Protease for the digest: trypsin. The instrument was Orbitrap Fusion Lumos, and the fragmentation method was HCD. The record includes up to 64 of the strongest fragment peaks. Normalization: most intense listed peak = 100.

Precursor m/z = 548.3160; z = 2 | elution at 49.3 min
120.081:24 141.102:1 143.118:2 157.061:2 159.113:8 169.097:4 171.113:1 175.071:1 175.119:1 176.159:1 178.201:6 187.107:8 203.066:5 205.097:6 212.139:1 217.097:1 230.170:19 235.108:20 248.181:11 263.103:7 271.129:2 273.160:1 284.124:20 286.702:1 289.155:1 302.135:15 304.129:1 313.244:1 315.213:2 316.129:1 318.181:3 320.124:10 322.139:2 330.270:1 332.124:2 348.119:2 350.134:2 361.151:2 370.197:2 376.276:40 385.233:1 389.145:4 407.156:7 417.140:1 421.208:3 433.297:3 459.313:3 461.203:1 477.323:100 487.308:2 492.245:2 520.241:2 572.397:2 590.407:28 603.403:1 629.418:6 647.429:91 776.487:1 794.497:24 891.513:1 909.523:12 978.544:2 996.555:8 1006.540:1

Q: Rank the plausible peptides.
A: VSDFGLTK(tmt) (0.99)

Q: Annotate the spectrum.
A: immonium F at 120.081, internal GL-CO at 143.118, a2+ at 159.113, b2-H2O+ at 169.097, internal GL at 171.113, internal SD-CO at 175.071, b2+ at 187.107, internal SD at 203.066, internal FG at 205.097, tag ion at 230.170, internal DF-CO at 235.108, internal DF at 263.103, b3-H2O+ at 284.124, b3+ at 302.135, y4-H2O++ at 315.213, internal FGL at 318.181, internal DFG at 320.124, internal SDF-H2O at 332.124, internal SDF at 350.134, y1+ at 376.276, internal SDFG at 407.156, y2-H2O+ at 459.313, y2+ at 477.323, y3-H2O+ at 572.397, y3+ at 590.407, y4-H2O+ at 629.418, y4+ at 647.429, y5-H2O+ at 776.487, y5+ at 794.497, y6-H2O+ at 891.513, y6+ at 909.523, y7-H2O+ at 978.544, y7+ at 996.555